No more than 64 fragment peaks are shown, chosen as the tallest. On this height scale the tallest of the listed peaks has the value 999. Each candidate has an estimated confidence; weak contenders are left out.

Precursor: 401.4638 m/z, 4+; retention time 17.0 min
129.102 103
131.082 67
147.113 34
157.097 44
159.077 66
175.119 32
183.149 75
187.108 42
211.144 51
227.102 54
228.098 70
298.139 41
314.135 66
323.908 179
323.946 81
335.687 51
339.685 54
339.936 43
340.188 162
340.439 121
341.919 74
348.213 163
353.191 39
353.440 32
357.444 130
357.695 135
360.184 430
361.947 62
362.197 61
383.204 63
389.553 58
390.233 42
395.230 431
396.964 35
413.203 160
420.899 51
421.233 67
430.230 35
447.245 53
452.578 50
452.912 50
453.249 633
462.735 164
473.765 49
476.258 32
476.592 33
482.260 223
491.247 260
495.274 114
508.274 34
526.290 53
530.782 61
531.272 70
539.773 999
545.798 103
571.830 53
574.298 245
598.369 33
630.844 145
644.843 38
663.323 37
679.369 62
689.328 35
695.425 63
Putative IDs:
* ASSPLSNNHPPTPKR (99%)
PTMs: none | Calculated mass: 1601.8274 Da | Precursor mass error: -0.8 ppm | Matched intensity: 36% | Backbone bonds with an ion: 9 of 14 | Measured neutral mass: 1601.826 Da
Fragment matches: 131.082 a2, 159.077 b2, 175.119 y1, 228.098 b3-H2O, 340.188 y12++++, 340.439 y12++++ isotope, 348.213 y6++, 361.947 y13++++, 362.197 y13++++ isotope, 383.204 y10+++, 396.964 parent-H2O++++, 420.899 y11+++, 421.233 y11+++ isotope, 453.249 y12+++, 473.765 y8++, 482.260 y13+++, 530.782 y9++, 574.298 y10++, 598.369 y5, 630.844 y11++, 663.323 int(PLSNNH), 679.369 y12++, 695.425 y6

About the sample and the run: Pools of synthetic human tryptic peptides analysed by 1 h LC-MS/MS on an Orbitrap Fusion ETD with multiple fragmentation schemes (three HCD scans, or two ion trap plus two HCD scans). Sample details: run type: standard. Fragment ions were generated by HCD. Material: synthetic peptides.